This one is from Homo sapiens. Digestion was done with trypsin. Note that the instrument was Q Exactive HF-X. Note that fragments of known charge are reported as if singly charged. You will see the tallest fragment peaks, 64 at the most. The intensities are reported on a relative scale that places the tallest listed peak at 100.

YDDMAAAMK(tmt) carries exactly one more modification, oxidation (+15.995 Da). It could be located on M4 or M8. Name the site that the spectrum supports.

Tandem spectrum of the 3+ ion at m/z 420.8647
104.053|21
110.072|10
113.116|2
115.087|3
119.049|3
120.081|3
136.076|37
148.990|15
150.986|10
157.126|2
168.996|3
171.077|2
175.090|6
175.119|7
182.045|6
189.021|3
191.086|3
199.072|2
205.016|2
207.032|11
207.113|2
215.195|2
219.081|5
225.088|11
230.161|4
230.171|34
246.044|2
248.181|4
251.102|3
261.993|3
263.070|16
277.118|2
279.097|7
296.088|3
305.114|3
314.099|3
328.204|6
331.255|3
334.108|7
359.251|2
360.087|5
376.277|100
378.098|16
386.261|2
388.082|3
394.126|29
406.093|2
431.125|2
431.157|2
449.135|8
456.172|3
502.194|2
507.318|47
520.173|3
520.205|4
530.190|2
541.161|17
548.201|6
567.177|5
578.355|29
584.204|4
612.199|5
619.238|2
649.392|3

With the modification at M4, the peptide reads YDDM(ox)AAAMK(tmt). The ion evidence from y2 at 507.318, b4 at 541.161 and y3 at 578.355 matches a modified M4 and not a modification on M8.

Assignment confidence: very high, 99%
Peak assignments:
ion	m/z
y1	376.277
y2	507.318
imm. Y	136.076
cleaved tag	230.171
y3	578.355
b3	394.126
imm. M	104.053
b4	541.161
DM(ox) internal	263.070
DDM(ox) internal	378.098
DDM(ox)A internal	449.135
b2	279.097
DM(ox)A internal	334.108
b5-CH4SO	548.201
M(ox)A internal	219.081
b5	612.199
a5	584.204
a2	251.102
y4	649.392
M(ox)A-CO internal	191.086
y1-NH3	359.251
b6-CH4SO	619.238